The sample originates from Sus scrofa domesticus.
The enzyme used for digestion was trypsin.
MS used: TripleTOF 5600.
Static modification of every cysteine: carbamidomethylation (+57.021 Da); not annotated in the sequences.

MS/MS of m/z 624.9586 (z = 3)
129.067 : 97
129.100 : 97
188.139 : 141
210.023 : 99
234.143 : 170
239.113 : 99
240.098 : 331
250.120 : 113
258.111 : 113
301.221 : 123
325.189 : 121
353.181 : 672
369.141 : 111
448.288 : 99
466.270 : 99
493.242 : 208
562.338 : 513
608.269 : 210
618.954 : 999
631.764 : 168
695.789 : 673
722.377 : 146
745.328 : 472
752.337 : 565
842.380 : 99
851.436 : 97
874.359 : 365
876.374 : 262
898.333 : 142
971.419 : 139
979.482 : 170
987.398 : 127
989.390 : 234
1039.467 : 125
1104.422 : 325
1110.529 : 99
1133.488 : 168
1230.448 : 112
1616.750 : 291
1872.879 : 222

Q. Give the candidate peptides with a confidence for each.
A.
- QQLLGAEEQMHDMQSK: 0.99

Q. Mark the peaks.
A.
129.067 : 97 [internal GA]
129.100 : 97 [unassigned]
188.139 : 141 [unassigned]
210.023 : 99 [unassigned]
234.143 : 170 [y2]
239.113 : 99 [b2-H2O]
240.098 : 331 [b2-NH3]
250.120 : 113 [unassigned]
258.111 : 113 [internal EQ]
301.221 : 123 [unassigned]
325.189 : 121 [unassigned]
353.181 : 672 [b3-NH3]
369.141 : 111 [unassigned]
448.288 : 99 [unassigned]
466.270 : 99 [b4-NH3]
493.242 : 208 [y4]
562.338 : 513 [unassigned]
608.269 : 210 [y5]
618.954 : 999 [precursor-H2O+++]
631.764 : 168 [y10++]
695.789 : 673 [y12++]
722.377 : 146 [b7-H2O]
745.328 : 472 [y6]
752.337 : 565 [y13++]
842.380 : 99 [unassigned]
851.436 : 97 [b8-H2O]
874.359 : 365 [unassigned]
876.374 : 262 [y7]
898.333 : 142 [unassigned]
971.419 : 139 [unassigned]
979.482 : 170 [b9-H2O]
987.398 : 127 [y8-NH3]
989.390 : 234 [unassigned]
1039.467 : 125 [unassigned]
1104.422 : 325 [unassigned]
1110.529 : 99 [b10-H2O]
1133.488 : 168 [y9]
1230.448 : 112 [unassigned]
1616.750 : 291 [y14]
1872.879 : 222 [unassigned]

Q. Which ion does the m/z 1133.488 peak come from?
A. Identity of m/z 1133.488: y9 - the last 9 residues (EQMHDMQSK), charge 1+.

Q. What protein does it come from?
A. Coiled-coil domain-containing protein 136 isoform X3 (A0A480JSN0), residues 351 to 366 (shared; other genes: 17).